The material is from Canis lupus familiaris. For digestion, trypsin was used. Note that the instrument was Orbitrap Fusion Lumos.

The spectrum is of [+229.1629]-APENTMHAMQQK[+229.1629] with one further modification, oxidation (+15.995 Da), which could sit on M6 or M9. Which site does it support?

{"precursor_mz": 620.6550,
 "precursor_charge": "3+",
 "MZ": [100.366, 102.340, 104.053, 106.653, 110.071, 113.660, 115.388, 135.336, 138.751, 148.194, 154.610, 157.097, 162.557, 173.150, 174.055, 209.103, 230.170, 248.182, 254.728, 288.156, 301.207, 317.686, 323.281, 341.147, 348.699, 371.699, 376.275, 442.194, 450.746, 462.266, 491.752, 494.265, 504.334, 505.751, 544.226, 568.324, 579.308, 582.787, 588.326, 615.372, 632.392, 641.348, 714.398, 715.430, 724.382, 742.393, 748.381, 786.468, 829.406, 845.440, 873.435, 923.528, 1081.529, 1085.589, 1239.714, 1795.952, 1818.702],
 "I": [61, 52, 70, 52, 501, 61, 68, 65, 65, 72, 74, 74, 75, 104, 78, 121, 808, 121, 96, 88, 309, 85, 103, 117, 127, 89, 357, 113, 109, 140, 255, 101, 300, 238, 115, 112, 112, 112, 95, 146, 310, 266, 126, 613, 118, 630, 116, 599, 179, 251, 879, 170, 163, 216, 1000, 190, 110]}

Answer: M9 ([+229.1629]-APENTMHAM[+15.9949]QQK[+229.1629]). The observation of b7^2+ at 505.751, b6 at 873.435 and b8 at 1081.529 is consistent with M9 and inconsistent with M6.

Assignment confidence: 99%
Explained peaks:
104.053,Imm-M
110.071,Imm-H
230.170,intact tag
301.207,b1
341.147,int PEN
376.275,y1
442.194,int PENT
462.266,y6-64^2+
494.265,y6^2+
504.334,y2
505.751,b7^2+
615.372,y3-17
632.392,y3
641.348,b4
714.398,a5
715.430,y4-64
724.382,b5-18
742.393,b5
786.468,y5-64
845.440,a6
873.435,b6
923.528,y6-64
1081.529,b8